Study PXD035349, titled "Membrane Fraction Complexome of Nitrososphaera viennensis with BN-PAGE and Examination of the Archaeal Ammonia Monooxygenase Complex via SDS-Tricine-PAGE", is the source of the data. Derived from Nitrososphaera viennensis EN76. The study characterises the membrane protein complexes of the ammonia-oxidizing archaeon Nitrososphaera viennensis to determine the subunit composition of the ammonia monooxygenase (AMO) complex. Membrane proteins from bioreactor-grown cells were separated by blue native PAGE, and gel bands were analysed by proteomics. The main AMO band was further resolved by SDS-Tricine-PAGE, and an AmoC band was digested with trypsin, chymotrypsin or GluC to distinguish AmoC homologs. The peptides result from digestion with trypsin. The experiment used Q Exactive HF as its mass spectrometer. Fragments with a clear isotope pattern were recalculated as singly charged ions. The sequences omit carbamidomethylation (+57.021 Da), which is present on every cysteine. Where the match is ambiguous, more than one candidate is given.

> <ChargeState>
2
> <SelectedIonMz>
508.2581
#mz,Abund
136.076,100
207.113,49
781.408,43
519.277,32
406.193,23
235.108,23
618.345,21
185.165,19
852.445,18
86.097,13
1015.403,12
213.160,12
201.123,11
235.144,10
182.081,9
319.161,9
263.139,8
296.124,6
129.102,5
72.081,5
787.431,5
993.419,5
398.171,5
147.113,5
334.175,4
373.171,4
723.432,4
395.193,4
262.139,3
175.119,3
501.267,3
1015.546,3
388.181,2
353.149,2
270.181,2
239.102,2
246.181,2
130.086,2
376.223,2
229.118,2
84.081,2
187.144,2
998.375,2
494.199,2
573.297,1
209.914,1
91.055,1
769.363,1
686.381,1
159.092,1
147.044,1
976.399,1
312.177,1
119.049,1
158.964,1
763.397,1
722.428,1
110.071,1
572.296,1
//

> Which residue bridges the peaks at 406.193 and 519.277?
Measured gap 113.084 versus residue mass 113.084: a match to leucine or isoleucine (L/I).

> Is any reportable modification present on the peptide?
Nope.

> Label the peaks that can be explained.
{"y1": 147.113, "y2": 262.139, "y3": 319.161, "y4": 406.193, "y5": 519.277, "y6": 618.345, "y7": 781.408, "y8": 852.445, "b2": 235.108, "b3": 398.171, "y1-H2O": 129.102, "y1-NH3": 130.086, "y4-H2O": 388.181, "y5-H2O": 501.267, "y7-H2O": 763.397, "a2": 207.113, "internal-VL-CO": 185.165, "internal-LS": 201.123, "internal-VL": 213.160, "internal-YV-CO": 235.144, "internal-YV": 263.139, "internal-AYV": 334.175, "internal-LSGD": 373.171, "internal-YVL": 376.223, "Imm-V": 72.081, "Imm-K-NH3": 84.081, "Imm-L/I": 86.097, "Imm-Y": 136.076}

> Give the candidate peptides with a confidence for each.
YAYVLSGDK
ID confidence: 99%

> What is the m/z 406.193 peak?
The ion y4 accounts for m/z 406.193: the last 4 residues (SGDK), charge 1+.

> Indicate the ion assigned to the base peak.
m/z 136.076 is assigned as Imm-Y, that is, the immonium ion of tyrosine.